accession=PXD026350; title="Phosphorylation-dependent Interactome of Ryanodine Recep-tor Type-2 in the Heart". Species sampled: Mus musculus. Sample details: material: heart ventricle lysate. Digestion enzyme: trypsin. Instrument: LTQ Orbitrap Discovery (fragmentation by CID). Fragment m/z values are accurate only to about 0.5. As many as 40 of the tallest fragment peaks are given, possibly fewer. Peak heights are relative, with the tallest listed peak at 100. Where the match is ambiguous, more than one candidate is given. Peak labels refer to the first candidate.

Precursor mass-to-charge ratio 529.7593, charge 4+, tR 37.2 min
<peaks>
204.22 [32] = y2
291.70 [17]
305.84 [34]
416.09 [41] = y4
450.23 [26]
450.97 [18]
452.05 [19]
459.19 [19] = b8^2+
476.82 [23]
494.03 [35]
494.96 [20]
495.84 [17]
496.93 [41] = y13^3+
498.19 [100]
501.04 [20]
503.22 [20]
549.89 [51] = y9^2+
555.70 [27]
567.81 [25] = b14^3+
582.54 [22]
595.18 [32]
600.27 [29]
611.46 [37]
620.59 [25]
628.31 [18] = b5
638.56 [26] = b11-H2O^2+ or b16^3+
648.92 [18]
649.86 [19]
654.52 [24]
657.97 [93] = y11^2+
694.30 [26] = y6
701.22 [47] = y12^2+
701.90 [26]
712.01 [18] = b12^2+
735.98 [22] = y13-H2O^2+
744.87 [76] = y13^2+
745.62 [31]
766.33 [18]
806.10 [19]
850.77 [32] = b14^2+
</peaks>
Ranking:
  [+57.0215]-LKDLTSSDTFKEYDPDGK: 60%
Measured neutral mass: 2115.008 Da